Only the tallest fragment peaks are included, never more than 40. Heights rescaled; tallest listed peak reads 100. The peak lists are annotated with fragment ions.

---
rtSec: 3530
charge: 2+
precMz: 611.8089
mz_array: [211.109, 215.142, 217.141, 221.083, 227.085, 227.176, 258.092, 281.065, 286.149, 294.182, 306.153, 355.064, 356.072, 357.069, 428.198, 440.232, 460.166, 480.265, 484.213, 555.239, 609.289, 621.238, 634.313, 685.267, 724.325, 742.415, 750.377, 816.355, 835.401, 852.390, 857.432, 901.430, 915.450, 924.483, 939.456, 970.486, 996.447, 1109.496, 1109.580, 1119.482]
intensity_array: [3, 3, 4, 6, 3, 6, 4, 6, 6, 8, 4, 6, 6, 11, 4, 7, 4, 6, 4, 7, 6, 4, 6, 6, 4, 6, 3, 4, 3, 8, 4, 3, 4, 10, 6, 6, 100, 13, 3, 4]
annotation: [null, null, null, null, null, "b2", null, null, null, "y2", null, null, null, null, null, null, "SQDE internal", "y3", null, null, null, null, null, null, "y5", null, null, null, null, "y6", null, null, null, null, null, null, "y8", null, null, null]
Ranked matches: {"ILGSQDEWFK": "99%"}
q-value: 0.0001; Residues whose order the peaks leave open: G3-S4, D6-E7, F9-K10

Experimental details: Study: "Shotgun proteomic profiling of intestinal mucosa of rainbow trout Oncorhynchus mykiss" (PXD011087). The specimen is from Oncorhynchus mykiss. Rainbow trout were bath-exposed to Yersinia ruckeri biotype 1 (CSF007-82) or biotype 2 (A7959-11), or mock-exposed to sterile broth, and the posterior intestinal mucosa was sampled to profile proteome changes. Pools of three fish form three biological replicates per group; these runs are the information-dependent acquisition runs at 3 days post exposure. Sample conditions: material: posterior intestinal mucosa; treatment: Yersinia ruckeri biotype 1 (CSF007-82) bath exposure; time: 3 days post exposure; extract: FASP tryptic digest. Digested with trypsin. The data come from TripleTOF 5600.